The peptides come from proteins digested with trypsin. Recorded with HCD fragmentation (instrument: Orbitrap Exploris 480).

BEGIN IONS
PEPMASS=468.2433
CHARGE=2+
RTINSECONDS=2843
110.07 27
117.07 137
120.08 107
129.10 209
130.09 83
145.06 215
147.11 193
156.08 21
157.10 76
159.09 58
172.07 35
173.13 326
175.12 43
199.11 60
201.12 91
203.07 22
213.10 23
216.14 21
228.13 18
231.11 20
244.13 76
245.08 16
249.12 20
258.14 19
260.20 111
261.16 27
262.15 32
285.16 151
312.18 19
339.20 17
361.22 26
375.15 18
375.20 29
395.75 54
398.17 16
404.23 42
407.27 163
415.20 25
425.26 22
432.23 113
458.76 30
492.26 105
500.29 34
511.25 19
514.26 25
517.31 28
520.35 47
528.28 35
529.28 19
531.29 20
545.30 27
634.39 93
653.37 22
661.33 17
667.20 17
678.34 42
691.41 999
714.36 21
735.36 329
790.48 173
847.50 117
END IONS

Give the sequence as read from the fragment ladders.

Neutral mass 934.472 Da (precursor m/z 468.2433, 2+).

y series | from C-terminus | start H2O + H+ (19.018):
y1 175.12: +156.10 = R
y2 262.15: +87.03 = S
y3 361.22: +99.07 = V
y4 492.26: +131.04 = M
y5 678.34: +186.08 = W
y6 735.36: +57.02 = G
Taking the last y ion from MH+ leaves 200.12 = possibly L/I + S, or T + V

Starting from a proton (1.007), the b series reads from the N-terminus:
b2 201.12: +200.11 = possibly L/I + S, or T + V
b3 258.14: +57.02 = G

From these steps alone: (200.11 Da)GWMVSR.

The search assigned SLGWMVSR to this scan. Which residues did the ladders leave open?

200.11 = SL (calculated 200.116)
The peptide's calculated mass is 934.469 Da.

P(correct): 99%
Peak annotations: 159.09: Imm-W; 173.13: a2; 175.12: y1; 201.12: b2; 258.14: b3; 262.15: y2; 361.22: y3; 375.15: GWM internal; 492.26: y4; 678.34: y5; 735.36: y6